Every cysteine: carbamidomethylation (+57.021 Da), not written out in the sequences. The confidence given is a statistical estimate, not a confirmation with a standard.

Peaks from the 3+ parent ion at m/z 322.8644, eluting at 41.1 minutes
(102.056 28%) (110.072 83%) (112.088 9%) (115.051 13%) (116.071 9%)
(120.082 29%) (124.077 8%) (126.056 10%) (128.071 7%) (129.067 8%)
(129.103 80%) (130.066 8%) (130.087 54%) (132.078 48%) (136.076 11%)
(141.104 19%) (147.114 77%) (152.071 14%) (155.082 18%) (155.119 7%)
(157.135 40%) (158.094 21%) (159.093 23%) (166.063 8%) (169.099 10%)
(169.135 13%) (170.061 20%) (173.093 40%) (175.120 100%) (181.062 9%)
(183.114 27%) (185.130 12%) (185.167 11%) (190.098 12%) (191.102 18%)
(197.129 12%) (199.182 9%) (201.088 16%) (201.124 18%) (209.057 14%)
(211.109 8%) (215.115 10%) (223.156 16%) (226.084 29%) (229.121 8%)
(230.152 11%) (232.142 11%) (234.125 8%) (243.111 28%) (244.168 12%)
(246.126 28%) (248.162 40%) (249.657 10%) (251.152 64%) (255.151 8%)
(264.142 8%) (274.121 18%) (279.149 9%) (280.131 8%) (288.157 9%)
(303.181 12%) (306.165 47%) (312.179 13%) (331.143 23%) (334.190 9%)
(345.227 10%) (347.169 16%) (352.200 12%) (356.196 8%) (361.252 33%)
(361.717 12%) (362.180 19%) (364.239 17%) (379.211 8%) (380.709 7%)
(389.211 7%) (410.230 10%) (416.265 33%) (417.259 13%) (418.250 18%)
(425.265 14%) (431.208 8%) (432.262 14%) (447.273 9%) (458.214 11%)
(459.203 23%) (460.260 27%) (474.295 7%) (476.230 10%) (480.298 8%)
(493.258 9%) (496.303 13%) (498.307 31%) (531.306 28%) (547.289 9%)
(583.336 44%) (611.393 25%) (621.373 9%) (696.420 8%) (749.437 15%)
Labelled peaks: 110.072: imm H, 129.103: y1-H2O, 147.114: y1, 130.087: y1-NH3, 248.162: y2, 498.307: y4, 611.393: y5, 418.250: y7-H2O^2, 364.239: internal LHL, 361.717: y6-NH3^2, 352.200: internal HLT, 230.152: y2-H2O, 249.657: y4^2, 116.071: y2-NH3^2, 493.258: internal NQLH, 334.190: internal HLT-H2O, 211.109: b2-NH3, 480.298: y4-H2O, 379.211: internal QLH, 356.196: b3
ID: LNQLHLTK (0.95)
Modifications: none
Molecular formula: C43H75N13O12
Mass error: +5.7 ppm
Intensity explained: 27%
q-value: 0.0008
Protein: Large ribosomal subunit protein eL14 (RpL14, Q5UAS4)
Location: 52-59
Neutral mass: 965.571 Da
Order not shown by the fragments: L1-Q3, H5-L6

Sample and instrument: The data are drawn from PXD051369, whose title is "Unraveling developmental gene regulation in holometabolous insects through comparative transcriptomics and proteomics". This one is from Bombyx mori. The sample: material: whole animal; time: egg, freshly laid (white); stage: egg. Digest: trypsin. Spectra from Orbitrap Exploris 480, fragmentation method HCD.